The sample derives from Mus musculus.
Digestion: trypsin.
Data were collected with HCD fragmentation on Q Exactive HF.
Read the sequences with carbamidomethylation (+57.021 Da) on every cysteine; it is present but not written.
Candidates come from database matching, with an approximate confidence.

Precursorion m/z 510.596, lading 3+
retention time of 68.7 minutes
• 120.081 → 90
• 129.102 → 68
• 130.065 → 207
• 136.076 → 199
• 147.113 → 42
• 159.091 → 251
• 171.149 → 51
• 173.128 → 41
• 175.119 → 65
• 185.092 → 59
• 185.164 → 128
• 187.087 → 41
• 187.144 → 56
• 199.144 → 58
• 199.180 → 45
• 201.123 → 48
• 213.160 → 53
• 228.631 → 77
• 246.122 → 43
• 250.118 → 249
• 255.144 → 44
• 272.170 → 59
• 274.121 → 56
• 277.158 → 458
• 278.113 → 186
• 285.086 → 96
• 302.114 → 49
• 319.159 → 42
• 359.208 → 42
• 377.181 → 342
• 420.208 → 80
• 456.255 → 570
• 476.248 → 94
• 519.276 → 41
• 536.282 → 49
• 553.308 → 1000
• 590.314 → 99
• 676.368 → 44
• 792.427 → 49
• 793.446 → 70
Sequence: NYVVLSWDPPSPR
Estimated confidence: 99%
Other contenders: none found
Mods: none; Calculated mass: 1528.7674 Da; Source protein: Myomesin 2 (Myom2, Q14BI5); Observed mass: 1528.766 Da
Ions assigned:
imm Y 136.076
imm W 159.091
int. VV-CO 171.149
int. LS-CO 173.128
y1 175.119
int. PS 185.092
int. VV 199.144
int. LS 201.123
y4 2+ 228.631
a2 250.118
y2-NH3 255.144
y2 272.170
y5 2+ 277.158
b2 278.113
int. WD 302.114
b3 377.181
y4 456.255
b4 476.248
y5-NH3 536.282
y5 553.308
b6 676.368
Likely interfering peptide: VIQYFATIAVTGDK, 3+, precursor 509.28. Ions: y1 147.113, b2 213.160, y3 319.159, y4 420.208, y5 519.276, y6 590.314